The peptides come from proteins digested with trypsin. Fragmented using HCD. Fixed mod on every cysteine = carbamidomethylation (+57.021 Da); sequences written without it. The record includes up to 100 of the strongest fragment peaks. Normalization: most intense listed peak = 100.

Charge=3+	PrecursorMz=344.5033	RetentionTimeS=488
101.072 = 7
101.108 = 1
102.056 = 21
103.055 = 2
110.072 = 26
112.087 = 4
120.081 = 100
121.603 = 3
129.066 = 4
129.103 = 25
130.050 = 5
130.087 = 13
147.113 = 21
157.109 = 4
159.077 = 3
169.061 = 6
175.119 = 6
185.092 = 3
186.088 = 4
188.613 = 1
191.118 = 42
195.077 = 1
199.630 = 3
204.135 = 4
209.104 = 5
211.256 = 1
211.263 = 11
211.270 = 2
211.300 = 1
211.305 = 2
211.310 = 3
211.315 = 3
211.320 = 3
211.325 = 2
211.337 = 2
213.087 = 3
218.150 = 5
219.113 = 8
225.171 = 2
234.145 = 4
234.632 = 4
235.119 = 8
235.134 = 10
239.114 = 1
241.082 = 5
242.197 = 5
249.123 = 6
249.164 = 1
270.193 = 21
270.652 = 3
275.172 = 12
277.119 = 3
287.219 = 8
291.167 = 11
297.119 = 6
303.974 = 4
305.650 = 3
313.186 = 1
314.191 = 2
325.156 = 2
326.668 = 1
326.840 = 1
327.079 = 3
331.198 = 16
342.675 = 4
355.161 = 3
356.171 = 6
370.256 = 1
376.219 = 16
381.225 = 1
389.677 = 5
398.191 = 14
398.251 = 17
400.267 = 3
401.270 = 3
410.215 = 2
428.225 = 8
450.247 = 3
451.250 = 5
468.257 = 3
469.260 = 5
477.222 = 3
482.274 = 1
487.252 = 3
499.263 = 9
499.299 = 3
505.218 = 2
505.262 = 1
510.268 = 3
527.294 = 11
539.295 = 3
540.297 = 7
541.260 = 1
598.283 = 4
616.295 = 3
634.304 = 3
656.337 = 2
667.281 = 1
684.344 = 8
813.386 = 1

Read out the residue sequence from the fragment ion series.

For precursor m/z 344.5033 and charge 3+: neutral mass 1030.488 Da.

y series, C-terminal residue first, counted from water plus a proton (19.018):
y1 147.113: +128.095 = K
y2 204.135: +57.022 = G
y3 291.167: +87.032 = S
y4 428.225: +137.058 = H
y5 499.263: +71.038 = A
y7 684.344: +185.081 = a gap that may be A + N, or G + Q (this step gives no order)
y8 813.386: +129.042 = E
Gap between the last y ion and the whole peptide (MH+): 218.11 = a gap that may be A + F (this step gives no order)

Putting the steps together: [218.11 Da]E[185.081 Da]AHSGK. This is not a full sequence.

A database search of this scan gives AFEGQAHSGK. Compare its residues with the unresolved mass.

218.11 = AF (calculated 218.106)
185.081 = GQ (calculated 185.080)
Total: 1030.483 Da calculated, 1030.488 Da from the precursor.

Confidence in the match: 0.99
Fragment matches:
y1: 147.113
y2: 204.135
y3: 291.167
y4: 428.225
y5: 499.263
y7: 684.344
y7 2+: 342.675
y8: 813.386
b2: 219.113
y1-H2O: 129.103
y1-NH3: 130.087
y4-H2O: 410.215
y6-NH3 2+: 305.650
y8-H2O 2+: 398.191
a2: 191.118
int(GQ): 186.088
int(AH): 209.104
int(FE-CO): 249.123
int(FE): 277.119
immonium Q: 101.072
immonium K: 101.108
immonium E: 102.056
immonium H: 110.072
immonium F: 120.081
Likely also present: RLQEETGAK, 3+, precursor 344.52. Ions: y2 218.150, b2 270.193, y3 275.172, y4 376.219, b3 398.251, y5 505.262, b4 527.294, y6 634.304, b5 656.337